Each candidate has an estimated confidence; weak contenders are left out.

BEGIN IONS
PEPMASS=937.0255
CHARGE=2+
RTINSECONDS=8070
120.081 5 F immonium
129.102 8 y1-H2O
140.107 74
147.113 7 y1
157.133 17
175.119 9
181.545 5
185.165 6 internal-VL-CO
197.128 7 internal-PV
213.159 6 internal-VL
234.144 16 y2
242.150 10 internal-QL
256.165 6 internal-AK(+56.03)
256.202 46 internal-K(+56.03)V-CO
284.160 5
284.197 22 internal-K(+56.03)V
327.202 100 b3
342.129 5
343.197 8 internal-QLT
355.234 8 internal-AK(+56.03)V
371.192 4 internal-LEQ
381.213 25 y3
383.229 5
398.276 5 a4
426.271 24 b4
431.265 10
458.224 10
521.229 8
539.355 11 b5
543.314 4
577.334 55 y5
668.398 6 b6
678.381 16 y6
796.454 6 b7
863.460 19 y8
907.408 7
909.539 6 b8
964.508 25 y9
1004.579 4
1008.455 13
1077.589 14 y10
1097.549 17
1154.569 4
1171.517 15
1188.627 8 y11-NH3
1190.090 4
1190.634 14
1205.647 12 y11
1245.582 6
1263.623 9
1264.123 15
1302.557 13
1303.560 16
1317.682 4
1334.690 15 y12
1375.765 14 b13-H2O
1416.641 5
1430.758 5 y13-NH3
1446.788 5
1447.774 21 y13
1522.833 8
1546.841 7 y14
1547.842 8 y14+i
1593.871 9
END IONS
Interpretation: AAK(+56.03)VLEQLTGQTPVFSK
How sure: probable, 90%
Alternatives: none close
Molecular formula: C85H141N21O26; Calculated monoisotopic mass: 1872.0357 Da; Bonds covered: 12 of 16; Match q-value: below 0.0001; Organism: Homo sapiens; Stretches of unproven order: A1-K3, G10-Q11, P13-V14

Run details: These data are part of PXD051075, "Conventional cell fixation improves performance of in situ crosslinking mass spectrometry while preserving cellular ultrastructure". The study's record names Escherichia coli and Homo sapiens. Sample conditions: strain: A549; material: cells; treatment: 4% formaldehyde fixation; dose: 1 mM labeling reagent; time: 30 min labeling; medium: Ham's F-12K with 10% FBS. The digestion used trypsin. Spectra were acquired by HCD fragmentation; the instrument was Orbitrap Eclipse.